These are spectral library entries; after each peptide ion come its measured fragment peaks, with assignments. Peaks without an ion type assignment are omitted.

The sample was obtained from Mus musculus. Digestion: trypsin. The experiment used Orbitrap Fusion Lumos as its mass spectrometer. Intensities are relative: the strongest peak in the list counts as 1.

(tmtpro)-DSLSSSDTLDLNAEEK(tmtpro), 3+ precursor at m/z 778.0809
201.125, 0.13 [internal SL]
217.084, 0.17 [internal DT]
229.118, 0.19 [internal LD]
305.216, 0.50 [cleaved tag]
330.165, 0.11 [internal DTL]
420.241, 0.13 [b1]
451.324, 1.00 [y1]
507.275, 0.29 [b2]
580.366, 0.78 [y2]
620.360, 0.87 [b3]
689.379, 0.28 [b4-H2O]
691.405, 0.16 [y3-H2O]
707.391, 0.86 [b4]
709.403, 0.47 [y3]
776.418, 0.22 [b5-H2O]
780.448, 0.40 [y4]
794.426, 0.35 [b5]
863.461, 0.14 [b6-H2O]
881.461, 0.24 [b6]
894.489, 0.23 [y5]
996.486, 0.67 [b7]
1079.527, 0.39 [b8-H2O]
1097.527, 0.27 [b8]
1325.654, 0.15 [b10]
Est. probability: 90%

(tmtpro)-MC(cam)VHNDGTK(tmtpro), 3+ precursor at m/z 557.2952
110.072, 1.00 [immonium H]
305.216, 0.08 [cleaved tag]
408.269, 0.05 [a1]
436.257, 0.22 [b1]
451.319, 0.18 [y1]
479.258, 0.09 [y6-H2O^2+]
479.759, 0.20 [y6-NH3^2+]
568.292, 0.12 [a2]
596.290, 0.42 [b2]
609.396, 0.11 [y3]
667.363, 0.15 [a3]
695.359, 0.25 [b3]
821.431, 0.05 [y5-NH3]
838.460, 0.09 [y5]
Est. probability: 98%